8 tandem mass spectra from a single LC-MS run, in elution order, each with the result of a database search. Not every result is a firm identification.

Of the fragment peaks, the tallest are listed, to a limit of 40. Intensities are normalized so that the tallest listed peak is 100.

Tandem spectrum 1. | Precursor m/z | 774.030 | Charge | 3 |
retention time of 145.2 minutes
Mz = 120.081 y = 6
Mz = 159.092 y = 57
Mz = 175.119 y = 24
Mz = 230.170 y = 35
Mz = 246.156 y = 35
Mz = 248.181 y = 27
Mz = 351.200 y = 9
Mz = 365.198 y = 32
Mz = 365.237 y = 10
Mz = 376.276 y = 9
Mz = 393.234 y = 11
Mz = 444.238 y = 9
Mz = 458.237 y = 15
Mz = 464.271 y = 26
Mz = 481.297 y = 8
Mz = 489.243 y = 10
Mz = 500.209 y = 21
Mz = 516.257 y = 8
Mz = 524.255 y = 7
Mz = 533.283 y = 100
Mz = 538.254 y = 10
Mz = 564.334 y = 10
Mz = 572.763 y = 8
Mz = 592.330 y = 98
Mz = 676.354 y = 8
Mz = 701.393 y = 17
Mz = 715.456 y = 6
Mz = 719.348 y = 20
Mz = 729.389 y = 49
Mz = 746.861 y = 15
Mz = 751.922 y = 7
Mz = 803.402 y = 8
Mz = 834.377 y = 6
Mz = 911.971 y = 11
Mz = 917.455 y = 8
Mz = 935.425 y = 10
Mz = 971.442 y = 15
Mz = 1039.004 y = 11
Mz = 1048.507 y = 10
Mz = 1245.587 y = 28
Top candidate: (tmt)-YAQHWC(cam)S(-h2o)QLTDADGPFGR
Assignment confidence: probable
Calculated mass: 2319.0694 Da; From protein: Mucin-5AC (MUC5AC, P98088); Protein positions: 626-643; Neutral mass: 2319.068 Da
Peak identities:
Mz = 120.081 y = 6 ion = F immonium
Mz = 159.092 y = 57 ion = W immonium
Mz = 175.119 y = 24 ion = y1
Mz = 230.170 y = 35 ion = tag ion
Mz = 246.156 y = 35 ion = unassigned
Mz = 248.181 y = 27 ion = unassigned
Mz = 351.200 y = 9 ion = unassigned
Mz = 365.198 y = 32 ion = b4 2+
Mz = 365.237 y = 10 ion = a1
Mz = 376.276 y = 9 ion = unassigned
Mz = 393.234 y = 11 ion = b1
Mz = 444.238 y = 9 ion = unassigned
Mz = 458.237 y = 15 ion = b5 2+
Mz = 464.271 y = 26 ion = b2
Mz = 481.297 y = 8 ion = unassigned
Mz = 489.243 y = 10 ion = unassigned
Mz = 500.209 y = 21 ion = unassigned
Mz = 516.257 y = 8 ion = y5-NH3
Mz = 524.255 y = 7 ion = unassigned
Mz = 533.283 y = 100 ion = y5
Mz = 538.254 y = 10 ion = b6 2+
Mz = 564.334 y = 10 ion = a3
Mz = 572.763 y = 8 ion = b7 2+
Mz = 592.330 y = 98 ion = b3
Mz = 676.354 y = 8 ion = unassigned
Mz = 701.393 y = 17 ion = a4
Mz = 715.456 y = 6 ion = unassigned
Mz = 719.348 y = 20 ion = y7
Mz = 729.389 y = 49 ion = b4
Mz = 746.861 y = 15 ion = unassigned
Mz = 751.922 y = 7 ion = unassigned
Mz = 803.402 y = 8 ion = unassigned
Mz = 834.377 y = 6 ion = y8
Mz = 911.971 y = 11 ion = unassigned
Mz = 917.455 y = 8 ion = unassigned
Mz = 935.425 y = 10 ion = y9
Mz = 971.442 y = 15 ion = b15 2+
Mz = 1039.004 y = 11 ion = unassigned
Mz = 1048.507 y = 10 ion = y10
Mz = 1245.587 y = 28 ion = y12

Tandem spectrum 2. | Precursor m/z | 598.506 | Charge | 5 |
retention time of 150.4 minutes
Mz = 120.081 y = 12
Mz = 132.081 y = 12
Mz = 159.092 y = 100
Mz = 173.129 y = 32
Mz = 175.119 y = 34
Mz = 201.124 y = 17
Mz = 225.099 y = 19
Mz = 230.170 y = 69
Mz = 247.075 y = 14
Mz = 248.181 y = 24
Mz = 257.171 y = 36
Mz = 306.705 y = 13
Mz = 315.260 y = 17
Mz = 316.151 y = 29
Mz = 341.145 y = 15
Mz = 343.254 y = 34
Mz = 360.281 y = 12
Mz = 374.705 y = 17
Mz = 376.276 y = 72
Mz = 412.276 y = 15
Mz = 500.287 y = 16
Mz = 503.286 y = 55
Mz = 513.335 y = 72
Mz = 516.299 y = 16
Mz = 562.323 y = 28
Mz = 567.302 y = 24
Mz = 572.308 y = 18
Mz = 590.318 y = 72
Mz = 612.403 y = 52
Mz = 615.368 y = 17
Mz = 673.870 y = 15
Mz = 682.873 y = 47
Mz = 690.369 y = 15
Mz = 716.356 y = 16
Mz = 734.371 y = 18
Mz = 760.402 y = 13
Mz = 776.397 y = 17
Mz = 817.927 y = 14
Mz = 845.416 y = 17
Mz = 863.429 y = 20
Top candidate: (tmt)-IC(cam)SWSLDMLSHPQDSM(ox)ELVHK(tmt) at M+1
Assignment confidence: uncertain
Alternatives: (tmt)-IC(cam)SWSLDM(ox)LSHPQDSMELVHK(tmt) at M+1, outside chance
From protein: Cytoplasmic dynein 1 intermediate chain 2 (DYNC1I2, Q13409); Protein positions: 407-427; Neutral mass: 2987.494 Da (M+1 peak)
Peak identities for the leading candidate:
Mz = 120.081 y = 12 ion = unassigned
Mz = 132.081 y = 12 ion = unassigned
Mz = 159.092 y = 100 ion = W immonium
Mz = 173.129 y = 32 ion = int(SL-CO)
Mz = 175.119 y = 34 ion = unassigned
Mz = 201.124 y = 17 ion = int(SL)
Mz = 225.099 y = 19 ion = int(SH)
Mz = 230.170 y = 69 ion = tag ion
Mz = 247.075 y = 14 ion = int(DM)
Mz = 248.181 y = 24 ion = unassigned
Mz = 257.171 y = 36 ion = y2 2+
Mz = 306.705 y = 13 ion = y3 2+
Mz = 315.260 y = 17 ion = a1
Mz = 316.151 y = 29 ion = int(SLD)
Mz = 341.145 y = 15 ion = int(PQD)
Mz = 343.254 y = 34 ion = b1
Mz = 360.281 y = 12 ion = unassigned
Mz = 374.705 y = 17 ion = unassigned
Mz = 376.276 y = 72 ion = y1
Mz = 412.276 y = 15 ion = unassigned
Mz = 500.287 y = 16 ion = unassigned
Mz = 503.286 y = 55 ion = b2
Mz = 513.335 y = 72 ion = y2
Mz = 516.299 y = 16 ion = unassigned
Mz = 562.323 y = 28 ion = a3
Mz = 567.302 y = 24 ion = unassigned
Mz = 572.308 y = 18 ion = b3-H2O
Mz = 590.318 y = 72 ion = b3
Mz = 612.403 y = 52 ion = y3
Mz = 615.368 y = 17 ion = unassigned
Mz = 673.870 y = 15 ion = unassigned
Mz = 682.873 y = 47 ion = unassigned
Mz = 690.369 y = 15 ion = unassigned
Mz = 716.356 y = 16 ion = unassigned
Mz = 734.371 y = 18 ion = unassigned
Mz = 760.402 y = 13 ion = unassigned
Mz = 776.397 y = 17 ion = b4
Mz = 817.927 y = 14 ion = unassigned
Mz = 845.416 y = 17 ion = b5-H2O
Mz = 863.429 y = 20 ion = b5

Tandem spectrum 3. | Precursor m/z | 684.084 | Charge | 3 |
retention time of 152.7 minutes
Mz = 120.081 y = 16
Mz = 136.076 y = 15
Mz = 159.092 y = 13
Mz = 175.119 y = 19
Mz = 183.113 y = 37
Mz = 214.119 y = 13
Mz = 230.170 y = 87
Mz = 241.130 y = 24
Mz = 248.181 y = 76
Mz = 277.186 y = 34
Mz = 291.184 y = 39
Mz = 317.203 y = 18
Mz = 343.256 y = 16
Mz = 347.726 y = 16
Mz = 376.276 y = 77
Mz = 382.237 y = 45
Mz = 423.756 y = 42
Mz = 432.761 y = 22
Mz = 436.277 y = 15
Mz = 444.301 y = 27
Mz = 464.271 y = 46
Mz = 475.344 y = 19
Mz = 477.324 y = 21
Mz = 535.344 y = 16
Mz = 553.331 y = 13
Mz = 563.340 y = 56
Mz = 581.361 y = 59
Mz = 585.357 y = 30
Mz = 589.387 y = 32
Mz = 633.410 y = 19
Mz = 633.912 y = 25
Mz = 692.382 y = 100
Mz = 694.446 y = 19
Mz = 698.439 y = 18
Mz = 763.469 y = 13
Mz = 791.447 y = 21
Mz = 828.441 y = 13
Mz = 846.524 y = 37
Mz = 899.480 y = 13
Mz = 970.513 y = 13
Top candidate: (tmt)-ITHLS(-h2o)TLQVGSLNVK(tmt)
Assignment confidence: probable
Calculated mass: 2049.2352 Da; From protein: Hydroxyacylglutathione hydrolase, mitochondrial (HAGH, Q16775); Protein positions: 137-151; Neutral mass: 2049.230 Da
Peak identities:
Mz = 120.081 y = 16 ion = unassigned
Mz = 136.076 y = 15 ion = unassigned
Mz = 159.092 y = 13 ion = unassigned
Mz = 175.119 y = 19 ion = unassigned
Mz = 183.113 y = 37 ion = int(LS(-h2o))
Mz = 214.119 y = 13 ion = int(NV)
Mz = 230.170 y = 87 ion = tag ion
Mz = 241.130 y = 24 ion = unassigned
Mz = 248.181 y = 76 ion = unassigned
Mz = 277.186 y = 34 ion = unassigned
Mz = 291.184 y = 39 ion = b3 2+
Mz = 317.203 y = 18 ion = unassigned
Mz = 343.256 y = 16 ion = b1
Mz = 347.726 y = 16 ion = b4 2+
Mz = 376.276 y = 77 ion = y1
Mz = 382.237 y = 45 ion = b5 2+
Mz = 423.756 y = 42 ion = b6-H2O 2+
Mz = 432.761 y = 22 ion = b6 2+
Mz = 436.277 y = 15 ion = unassigned
Mz = 444.301 y = 27 ion = b2
Mz = 464.271 y = 46 ion = unassigned
Mz = 475.344 y = 19 ion = y2
Mz = 477.324 y = 21 ion = unassigned
Mz = 535.344 y = 16 ion = unassigned
Mz = 553.331 y = 13 ion = b8 2+
Mz = 563.340 y = 56 ion = unassigned
Mz = 581.361 y = 59 ion = b3
Mz = 585.357 y = 30 ion = y9-NH3 2+
Mz = 589.387 y = 32 ion = y3
Mz = 633.410 y = 19 ion = unassigned
Mz = 633.912 y = 25 ion = unassigned
Mz = 692.382 y = 100 ion = unassigned
Mz = 694.446 y = 19 ion = b4
Mz = 698.439 y = 18 ion = unassigned
Mz = 763.469 y = 13 ion = b5
Mz = 791.447 y = 21 ion = unassigned
Mz = 828.441 y = 13 ion = unassigned
Mz = 846.524 y = 37 ion = y6
Mz = 899.480 y = 13 ion = unassigned
Mz = 970.513 y = 13 ion = unassigned

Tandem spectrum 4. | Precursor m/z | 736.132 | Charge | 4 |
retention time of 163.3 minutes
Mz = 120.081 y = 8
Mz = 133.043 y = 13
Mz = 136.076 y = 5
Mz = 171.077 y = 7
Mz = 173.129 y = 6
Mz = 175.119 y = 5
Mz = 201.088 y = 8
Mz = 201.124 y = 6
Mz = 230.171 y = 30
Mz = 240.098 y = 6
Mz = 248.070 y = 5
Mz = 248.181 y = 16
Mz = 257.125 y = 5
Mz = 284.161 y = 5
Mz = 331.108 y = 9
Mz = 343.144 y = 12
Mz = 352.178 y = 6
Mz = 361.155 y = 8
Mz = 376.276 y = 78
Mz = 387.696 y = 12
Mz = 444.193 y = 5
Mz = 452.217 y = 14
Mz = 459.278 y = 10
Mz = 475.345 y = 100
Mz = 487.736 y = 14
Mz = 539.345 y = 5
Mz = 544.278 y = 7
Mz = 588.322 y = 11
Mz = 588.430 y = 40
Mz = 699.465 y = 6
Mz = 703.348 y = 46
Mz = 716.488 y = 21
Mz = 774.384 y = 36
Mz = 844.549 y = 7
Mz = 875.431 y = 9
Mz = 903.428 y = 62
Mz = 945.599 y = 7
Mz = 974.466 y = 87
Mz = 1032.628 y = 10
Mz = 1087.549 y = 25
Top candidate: (tmt)-TQEDAEAIC(cam)SLC(cam)TSLSTQQIVK(tmt) at M+1
Assignment confidence: secure
Calculated mass: 2939.4986 Da; From protein: Unconventional myosin-Vb (MYO5B, Q9ULV0); Protein positions: 1753-1774; Neutral mass: 2940.499 Da (M+1 peak)
Peak identities:
Mz = 120.081 y = 8 ion = unassigned
Mz = 133.043 y = 13 ion = C(cam) immonium
Mz = 136.076 y = 5 ion = unassigned
Mz = 171.077 y = 7 ion = unassigned
Mz = 173.129 y = 6 ion = int(SL-CO)
Mz = 175.119 y = 5 ion = unassigned
Mz = 201.088 y = 8 ion = int(AE)
Mz = 201.124 y = 6 ion = int(SL)
Mz = 230.171 y = 30 ion = tag ion
Mz = 240.098 y = 6 ion = unassigned
Mz = 248.070 y = 5 ion = int(C(cam)S)
Mz = 248.181 y = 16 ion = unassigned
Mz = 257.125 y = 5 ion = int(QQ)
Mz = 284.161 y = 5 ion = unassigned
Mz = 331.108 y = 9 ion = unassigned
Mz = 343.144 y = 12 ion = int(IC(cam)S-H2O)
Mz = 352.178 y = 6 ion = unassigned
Mz = 361.155 y = 8 ion = int(IC(cam)S)
Mz = 376.276 y = 78 ion = y1
Mz = 387.696 y = 12 ion = unassigned
Mz = 444.193 y = 5 ion = unassigned
Mz = 452.217 y = 14 ion = unassigned
Mz = 459.278 y = 10 ion = b2
Mz = 475.345 y = 100 ion = y2
Mz = 487.736 y = 14 ion = unassigned
Mz = 539.345 y = 5 ion = unassigned
Mz = 544.278 y = 7 ion = unassigned
Mz = 588.322 y = 11 ion = b3
Mz = 588.430 y = 40 ion = y3
Mz = 699.465 y = 6 ion = y4-NH3
Mz = 703.348 y = 46 ion = b4
Mz = 716.488 y = 21 ion = y4
Mz = 774.384 y = 36 ion = b5
Mz = 844.549 y = 7 ion = y5
Mz = 875.431 y = 9 ion = a6
Mz = 903.428 y = 62 ion = b6
Mz = 945.599 y = 7 ion = y6
Mz = 974.466 y = 87 ion = b7
Mz = 1032.628 y = 10 ion = y7
Mz = 1087.549 y = 25 ion = b8

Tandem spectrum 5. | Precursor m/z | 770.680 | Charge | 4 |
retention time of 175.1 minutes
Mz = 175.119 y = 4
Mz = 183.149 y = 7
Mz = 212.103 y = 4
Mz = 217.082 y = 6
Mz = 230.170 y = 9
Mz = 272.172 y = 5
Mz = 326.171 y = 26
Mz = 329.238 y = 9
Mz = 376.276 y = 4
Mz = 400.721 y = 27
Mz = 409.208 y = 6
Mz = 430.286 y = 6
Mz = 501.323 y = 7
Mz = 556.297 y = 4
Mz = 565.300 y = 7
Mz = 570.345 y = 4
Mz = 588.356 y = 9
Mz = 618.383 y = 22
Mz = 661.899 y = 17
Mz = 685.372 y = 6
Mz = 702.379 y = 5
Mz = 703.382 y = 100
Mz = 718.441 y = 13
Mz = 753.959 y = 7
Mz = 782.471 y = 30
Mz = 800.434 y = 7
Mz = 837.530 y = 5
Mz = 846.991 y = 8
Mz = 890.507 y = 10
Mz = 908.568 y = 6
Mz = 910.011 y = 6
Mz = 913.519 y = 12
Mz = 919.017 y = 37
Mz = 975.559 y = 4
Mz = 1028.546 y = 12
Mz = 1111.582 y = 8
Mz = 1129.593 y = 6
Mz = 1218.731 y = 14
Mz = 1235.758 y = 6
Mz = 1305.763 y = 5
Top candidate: (tmt)-VTASDPLDTLGSEGALSPGGVASLLRLPR at M+1
Assignment confidence: secure
Calculated mass: 3077.6924 Da; Neutral mass: 3078.691 Da (M+1 peak)
Peak identities:
Mz = 175.119 y = 4 ion = y1
Mz = 183.149 y = 7 ion = unassigned
Mz = 212.103 y = 4 ion = int(PGG)
Mz = 217.082 y = 6 ion = int(DT)
Mz = 230.170 y = 9 ion = tag ion
Mz = 272.172 y = 5 ion = y2
Mz = 326.171 y = 26 ion = int(DPL)
Mz = 329.238 y = 9 ion = b1
Mz = 376.276 y = 4 ion = unassigned
Mz = 400.721 y = 27 ion = unassigned
Mz = 409.208 y = 6 ion = unassigned
Mz = 430.286 y = 6 ion = b2
Mz = 501.323 y = 7 ion = b3
Mz = 556.297 y = 4 ion = unassigned
Mz = 565.300 y = 7 ion = unassigned
Mz = 570.345 y = 4 ion = b4-H2O
Mz = 588.356 y = 9 ion = b4
Mz = 618.383 y = 22 ion = y12 2+
Mz = 661.899 y = 17 ion = y13 2+
Mz = 685.372 y = 6 ion = b5-H2O
Mz = 702.379 y = 5 ion = unassigned
Mz = 703.382 y = 100 ion = b5
Mz = 718.441 y = 13 ion = y14 2+
Mz = 753.959 y = 7 ion = y15 2+
Mz = 782.471 y = 30 ion = y16 2+
Mz = 800.434 y = 7 ion = b6
Mz = 837.530 y = 5 ion = y7-NH3
Mz = 846.991 y = 8 ion = y17 2+
Mz = 890.507 y = 10 ion = y18 2+
Mz = 908.568 y = 6 ion = y8-NH3
Mz = 910.011 y = 6 ion = y19-H2O 2+
Mz = 913.519 y = 12 ion = b7
Mz = 919.017 y = 37 ion = y19 2+
Mz = 975.559 y = 4 ion = y20 2+
Mz = 1028.546 y = 12 ion = b8
Mz = 1111.582 y = 8 ion = b9-H2O
Mz = 1129.593 y = 6 ion = b9
Mz = 1218.731 y = 14 ion = y12-NH3
Mz = 1235.758 y = 6 ion = y12
Mz = 1305.763 y = 5 ion = y13-NH3

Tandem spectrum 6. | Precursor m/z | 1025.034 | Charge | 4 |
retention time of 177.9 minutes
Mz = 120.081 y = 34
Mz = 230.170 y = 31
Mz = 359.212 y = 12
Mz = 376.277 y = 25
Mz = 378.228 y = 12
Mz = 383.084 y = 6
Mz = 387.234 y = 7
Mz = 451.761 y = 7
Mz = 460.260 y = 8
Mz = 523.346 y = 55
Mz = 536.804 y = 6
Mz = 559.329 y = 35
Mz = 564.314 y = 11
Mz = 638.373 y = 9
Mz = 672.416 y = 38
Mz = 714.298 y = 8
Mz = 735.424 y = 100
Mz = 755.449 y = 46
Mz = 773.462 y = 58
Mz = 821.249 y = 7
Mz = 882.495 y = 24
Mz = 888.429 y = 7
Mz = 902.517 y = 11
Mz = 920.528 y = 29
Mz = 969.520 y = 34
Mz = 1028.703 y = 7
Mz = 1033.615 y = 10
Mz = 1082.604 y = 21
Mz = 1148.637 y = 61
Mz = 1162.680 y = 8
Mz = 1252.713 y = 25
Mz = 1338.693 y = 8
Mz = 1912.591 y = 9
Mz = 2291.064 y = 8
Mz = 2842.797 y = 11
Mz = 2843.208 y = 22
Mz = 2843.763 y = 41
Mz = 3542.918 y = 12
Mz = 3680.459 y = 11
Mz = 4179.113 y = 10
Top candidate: (tmt)-ETVLTFIDPEGSEVDM(ox)VEEIDHIGIISFPDFK(tmt) at M+1
Assignment confidence: favoured
Alternatives: (tmt)-ETVLTFIDP(ox)EGSEVDMVEEIDHIGIISFPDFK(tmt) at M+1, outside chance
From protein: Complement C5 (C5, P01031); Protein positions: 158-189; Neutral mass: 4096.107 Da (M+1 peak)
Peak identities for the leading candidate:
Mz = 120.081 y = 34 ion = F immonium
Mz = 230.170 y = 31 ion = tag ion
Mz = 359.212 y = 12 ion = b1
Mz = 376.277 y = 25 ion = y1
Mz = 378.228 y = 12 ion = unassigned
Mz = 383.084 y = 6 ion = unassigned
Mz = 387.234 y = 7 ion = unassigned
Mz = 451.761 y = 7 ion = unassigned
Mz = 460.260 y = 8 ion = b2
Mz = 523.346 y = 55 ion = y2
Mz = 536.804 y = 6 ion = unassigned
Mz = 559.329 y = 35 ion = b3
Mz = 564.314 y = 11 ion = unassigned
Mz = 638.373 y = 9 ion = y3
Mz = 672.416 y = 38 ion = b4
Mz = 714.298 y = 8 ion = unassigned
Mz = 735.424 y = 100 ion = y4
Mz = 755.449 y = 46 ion = b5-H2O
Mz = 773.462 y = 58 ion = b5
Mz = 821.249 y = 7 ion = unassigned
Mz = 882.495 y = 24 ion = y5
Mz = 888.429 y = 7 ion = unassigned
Mz = 902.517 y = 11 ion = b6-H2O
Mz = 920.528 y = 29 ion = b6
Mz = 969.520 y = 34 ion = y6
Mz = 1028.703 y = 7 ion = unassigned
Mz = 1033.615 y = 10 ion = b7
Mz = 1082.604 y = 21 ion = y7
Mz = 1148.637 y = 61 ion = b8
Mz = 1162.680 y = 8 ion = unassigned
Mz = 1252.713 y = 25 ion = y9
Mz = 1338.693 y = 8 ion = unassigned
Mz = 1912.591 y = 9 ion = unassigned
Mz = 2291.064 y = 8 ion = unassigned
Mz = 2842.797 y = 11 ion = unassigned
Mz = 2843.208 y = 22 ion = unassigned
Mz = 2843.763 y = 41 ion = unassigned
Mz = 3542.918 y = 12 ion = unassigned
Mz = 3680.459 y = 11 ion = unassigned
Mz = 4179.113 y = 10 ion = unassigned

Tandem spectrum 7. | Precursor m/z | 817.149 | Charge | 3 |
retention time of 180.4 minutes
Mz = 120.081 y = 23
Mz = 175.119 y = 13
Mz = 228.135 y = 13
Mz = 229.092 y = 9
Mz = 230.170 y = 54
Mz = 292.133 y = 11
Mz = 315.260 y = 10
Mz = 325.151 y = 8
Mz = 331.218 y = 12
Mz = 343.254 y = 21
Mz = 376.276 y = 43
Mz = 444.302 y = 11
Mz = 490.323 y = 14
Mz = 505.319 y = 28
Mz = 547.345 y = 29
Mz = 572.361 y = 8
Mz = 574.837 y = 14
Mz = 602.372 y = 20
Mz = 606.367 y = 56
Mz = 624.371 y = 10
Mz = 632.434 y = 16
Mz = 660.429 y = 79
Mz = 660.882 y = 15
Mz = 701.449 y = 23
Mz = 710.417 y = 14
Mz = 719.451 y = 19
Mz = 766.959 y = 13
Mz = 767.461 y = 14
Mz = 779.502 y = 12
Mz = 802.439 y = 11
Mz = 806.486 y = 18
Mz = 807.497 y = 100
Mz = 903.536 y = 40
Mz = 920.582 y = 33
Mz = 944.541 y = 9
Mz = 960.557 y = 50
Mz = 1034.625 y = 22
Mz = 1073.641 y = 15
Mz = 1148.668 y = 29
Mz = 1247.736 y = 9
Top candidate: (tmt)-LFGLFLNNVQLGPSLTEK(tmt) at M+1
Assignment confidence: secure
Calculated mass: 2447.4194 Da; From protein: Toll-like receptor 3 (TLR3, O15455); Protein positions: 223-240; Neutral mass: 2448.425 Da (M+1 peak)
Peak identities:
Mz = 120.081 y = 23 ion = F immonium
Mz = 175.119 y = 13 ion = unassigned
Mz = 228.135 y = 13 ion = int(LN)
Mz = 229.092 y = 9 ion = int(NN)
Mz = 230.170 y = 54 ion = tag ion
Mz = 292.133 y = 11 ion = unassigned
Mz = 315.260 y = 10 ion = a1
Mz = 325.151 y = 8 ion = unassigned
Mz = 331.218 y = 12 ion = unassigned
Mz = 343.254 y = 21 ion = b1
Mz = 376.276 y = 43 ion = y1
Mz = 444.302 y = 11 ion = unassigned
Mz = 490.323 y = 14 ion = b2
Mz = 505.319 y = 28 ion = y2
Mz = 547.345 y = 29 ion = b3
Mz = 572.361 y = 8 ion = unassigned
Mz = 574.837 y = 14 ion = unassigned
Mz = 602.372 y = 20 ion = unassigned
Mz = 606.367 y = 56 ion = y3
Mz = 624.371 y = 10 ion = unassigned
Mz = 632.434 y = 16 ion = a4
Mz = 660.429 y = 79 ion = b4
Mz = 660.882 y = 15 ion = unassigned
Mz = 701.449 y = 23 ion = unassigned
Mz = 710.417 y = 14 ion = unassigned
Mz = 719.451 y = 19 ion = y4
Mz = 766.959 y = 13 ion = unassigned
Mz = 767.461 y = 14 ion = unassigned
Mz = 779.502 y = 12 ion = a5
Mz = 802.439 y = 11 ion = unassigned
Mz = 806.486 y = 18 ion = y5
Mz = 807.497 y = 100 ion = b5
Mz = 903.536 y = 40 ion = y6
Mz = 920.582 y = 33 ion = b6
Mz = 944.541 y = 9 ion = unassigned
Mz = 960.557 y = 50 ion = y7
Mz = 1034.625 y = 22 ion = b7
Mz = 1073.641 y = 15 ion = y8
Mz = 1148.668 y = 29 ion = b8
Mz = 1247.736 y = 9 ion = b9

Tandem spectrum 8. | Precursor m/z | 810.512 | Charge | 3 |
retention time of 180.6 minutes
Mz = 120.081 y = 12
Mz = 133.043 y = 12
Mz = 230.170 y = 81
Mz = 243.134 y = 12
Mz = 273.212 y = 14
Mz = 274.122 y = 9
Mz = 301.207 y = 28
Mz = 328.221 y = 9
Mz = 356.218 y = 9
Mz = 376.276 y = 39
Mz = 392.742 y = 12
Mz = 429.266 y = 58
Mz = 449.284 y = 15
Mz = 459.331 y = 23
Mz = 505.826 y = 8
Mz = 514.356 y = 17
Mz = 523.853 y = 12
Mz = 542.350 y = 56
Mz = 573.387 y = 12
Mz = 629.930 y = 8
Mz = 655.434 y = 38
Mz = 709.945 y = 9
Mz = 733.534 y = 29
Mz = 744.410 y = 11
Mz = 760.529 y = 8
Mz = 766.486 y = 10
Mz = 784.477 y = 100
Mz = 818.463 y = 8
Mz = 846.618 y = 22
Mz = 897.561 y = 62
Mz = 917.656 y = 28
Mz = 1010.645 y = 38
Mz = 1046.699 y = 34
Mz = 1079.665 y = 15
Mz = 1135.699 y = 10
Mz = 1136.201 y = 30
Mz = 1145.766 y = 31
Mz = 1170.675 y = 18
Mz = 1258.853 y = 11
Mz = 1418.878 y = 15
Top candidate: (tmt)-AQIIELLC(cam)IVEALK(tmt)K(tmt) at M+1
Assignment confidence: secure
Calculated mass: 2427.5107 Da; From protein: CD2-associated protein (CD2AP, Q9Y5K6); Protein positions: 588-602; Neutral mass: 2428.514 Da (M+1 peak)
Peak identities:
Mz = 120.081 y = 12 ion = unassigned
Mz = 133.043 y = 12 ion = C(cam) immonium
Mz = 230.170 y = 81 ion = tag ion
Mz = 243.134 y = 12 ion = int(IE)
Mz = 273.212 y = 14 ion = a1
Mz = 274.122 y = 9 ion = int(LC(cam))
Mz = 301.207 y = 28 ion = b1
Mz = 328.221 y = 9 ion = unassigned
Mz = 356.218 y = 9 ion = int(IIE)
Mz = 376.276 y = 39 ion = y1
Mz = 392.742 y = 12 ion = unassigned
Mz = 429.266 y = 58 ion = b2
Mz = 449.284 y = 15 ion = unassigned
Mz = 459.331 y = 23 ion = y4 2+
Mz = 505.826 y = 8 ion = unassigned
Mz = 514.356 y = 17 ion = a3
Mz = 523.853 y = 12 ion = y5 2+
Mz = 542.350 y = 56 ion = b3
Mz = 573.387 y = 12 ion = y6 2+
Mz = 629.930 y = 8 ion = y7 2+
Mz = 655.434 y = 38 ion = b4
Mz = 709.945 y = 9 ion = y8 2+
Mz = 733.534 y = 29 ion = y2
Mz = 744.410 y = 11 ion = unassigned
Mz = 760.529 y = 8 ion = unassigned
Mz = 766.486 y = 10 ion = y9 2+
Mz = 784.477 y = 100 ion = b5
Mz = 818.463 y = 8 ion = unassigned
Mz = 846.618 y = 22 ion = y3
Mz = 897.561 y = 62 ion = b6
Mz = 917.656 y = 28 ion = y4
Mz = 1010.645 y = 38 ion = b7
Mz = 1046.699 y = 34 ion = y5
Mz = 1079.665 y = 15 ion = unassigned
Mz = 1135.699 y = 10 ion = unassigned
Mz = 1136.201 y = 30 ion = unassigned
Mz = 1145.766 y = 31 ion = y6
Mz = 1170.675 y = 18 ion = b8
Mz = 1258.853 y = 11 ion = y7
Mz = 1418.878 y = 15 ion = y8

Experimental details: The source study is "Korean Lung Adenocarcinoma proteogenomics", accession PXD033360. This one is from Homo sapiens. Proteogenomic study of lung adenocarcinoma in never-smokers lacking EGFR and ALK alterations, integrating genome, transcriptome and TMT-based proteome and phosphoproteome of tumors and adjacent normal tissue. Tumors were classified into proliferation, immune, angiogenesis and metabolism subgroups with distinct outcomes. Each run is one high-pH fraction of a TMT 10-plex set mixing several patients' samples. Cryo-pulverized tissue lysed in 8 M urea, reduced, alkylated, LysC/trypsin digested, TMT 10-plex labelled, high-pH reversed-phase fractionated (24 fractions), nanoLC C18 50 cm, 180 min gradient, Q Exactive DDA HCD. Conditions of this sample: material: lung tissue; clinical group: never-smoker lung adenocarcinoma without EGFR or ALK alteration; extract: tryptic peptides, high-pH reversed-phase fraction, global proteome; fraction: 12. Digestion: trypsin. MS2 spectra: HCD, acquired on Q Exactive.